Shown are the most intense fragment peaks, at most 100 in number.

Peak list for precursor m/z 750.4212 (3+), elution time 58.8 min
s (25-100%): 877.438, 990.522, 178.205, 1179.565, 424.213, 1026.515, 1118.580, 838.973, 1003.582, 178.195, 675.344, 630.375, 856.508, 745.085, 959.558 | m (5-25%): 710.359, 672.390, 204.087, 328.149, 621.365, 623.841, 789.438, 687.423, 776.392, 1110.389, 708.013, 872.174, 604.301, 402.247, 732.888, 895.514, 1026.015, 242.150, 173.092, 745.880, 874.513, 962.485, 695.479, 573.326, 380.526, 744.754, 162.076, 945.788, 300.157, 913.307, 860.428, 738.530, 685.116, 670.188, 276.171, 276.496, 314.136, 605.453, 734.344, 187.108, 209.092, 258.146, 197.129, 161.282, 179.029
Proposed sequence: TTEKIVLAFKQITTASDNLR
Certainty: confident, 99%
Chemical formula: C99H169N27O32
Theoretical neutral mass: 2248.2427 Da
Mass error: -0.4 ppm
Backbone bonds with an ion: 14 of 19
Source protein: Uncharacterized protein (LOC112291799, A0A2K1JIX3)
Organism: Physcomitrium patens
Neutral mass: 2248.242 Da
Order not fixed by the main ion series: T1-E3, S16-D17, N18-R20
Fragment assignments: y3 (402.25) | y5 (604.30) | y6 (675.34) | y7 (776.39) | y8 (877.44) | y9 (990.52) | y10 (1118.58) | y11^2+ (623.84) | y13^2+ (732.89) | y14^2+ (789.44) | y15^2+ (838.97) | y16^2+ (895.51) | y17^2+ (959.56) | b5 (573.33) | b6 (672.39) | b8 (856.51) | b9 (1003.58) | b11^2+ (630.38) | b3-H2O (314.14) | b11-H2O^2+ (621.37) | parent-NH3^3+ (744.75) | internal-TA (173.09) | internal-QI (242.15) | internal-EK (258.15) | internal-FK (276.17) | parent-NH3^3+ isotope (745.09)

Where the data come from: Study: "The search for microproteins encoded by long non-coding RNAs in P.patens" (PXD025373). The sample material stems from Physcomitrium patens. Peptidomic mass spectrometry of the moss Physcomitrella patens was used to validate translation of small open reading frames predicted in long non-coding RNAs. Sample details: material: gametophore; extract: endogenous peptides. Undigested sample; no protease applied. Run on Q Exactive HF, fragmented with HCD.